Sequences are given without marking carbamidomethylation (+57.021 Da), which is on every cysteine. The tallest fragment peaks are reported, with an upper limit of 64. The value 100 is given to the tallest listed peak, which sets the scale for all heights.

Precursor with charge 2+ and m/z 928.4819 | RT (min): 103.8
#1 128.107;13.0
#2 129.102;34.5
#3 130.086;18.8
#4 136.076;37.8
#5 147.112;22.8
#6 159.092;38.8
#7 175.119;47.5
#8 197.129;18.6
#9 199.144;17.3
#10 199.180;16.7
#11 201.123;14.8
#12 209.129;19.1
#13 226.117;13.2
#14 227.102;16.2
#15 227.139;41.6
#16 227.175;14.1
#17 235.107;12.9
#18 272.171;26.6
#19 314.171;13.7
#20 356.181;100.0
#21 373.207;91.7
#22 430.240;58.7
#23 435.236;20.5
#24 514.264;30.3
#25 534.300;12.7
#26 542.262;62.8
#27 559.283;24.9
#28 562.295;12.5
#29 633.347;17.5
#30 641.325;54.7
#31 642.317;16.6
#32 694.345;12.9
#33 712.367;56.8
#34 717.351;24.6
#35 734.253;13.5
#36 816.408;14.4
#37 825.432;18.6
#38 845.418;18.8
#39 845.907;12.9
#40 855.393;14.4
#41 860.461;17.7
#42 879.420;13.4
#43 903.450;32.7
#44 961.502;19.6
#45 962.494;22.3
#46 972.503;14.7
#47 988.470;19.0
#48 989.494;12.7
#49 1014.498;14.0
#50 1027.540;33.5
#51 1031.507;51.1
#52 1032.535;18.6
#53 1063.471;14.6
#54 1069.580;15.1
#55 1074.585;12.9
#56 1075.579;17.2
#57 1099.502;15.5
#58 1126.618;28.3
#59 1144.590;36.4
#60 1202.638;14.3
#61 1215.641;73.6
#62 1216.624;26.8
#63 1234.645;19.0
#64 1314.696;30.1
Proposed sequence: (ac)-LAEWVAIQSVSAWPEK
Confidence: fairly high, 90%
Mods: acetylation on the N-terminus
Molecular formula: C87H130N20O25
Calculated mass: 1854.9516 Da
Mass error: -1.3 ppm
Taxon: Mus musculus
Measured neutral mass: 1854.949 Da
Fragment annotation:
ion	m/z
a1	128.107
y1-H2O	129.102
y1-NH3	130.086
y1	147.112
imm(W)	159.092
a2	199.144
b2-H2O	209.129
internal-PE	227.102
b2	227.139
b3	356.181
y3	373.207
a4	514.264
b4	542.262
y4	559.283
b5	641.325
b6-H2O	694.345
b6	712.367
y6	717.351
y7	816.408
y8	903.450
y9-NH3	1014.498
y9	1031.507
y10	1144.590
y11	1215.641
y12	1314.696

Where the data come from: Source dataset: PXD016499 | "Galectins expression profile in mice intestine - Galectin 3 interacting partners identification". Sampled organism(s): Mus musculus. Recorded for this sample: strain: C57BL/6; material: jejunum enterocytes. The digestion used trypsin. Fragmentation: HCD.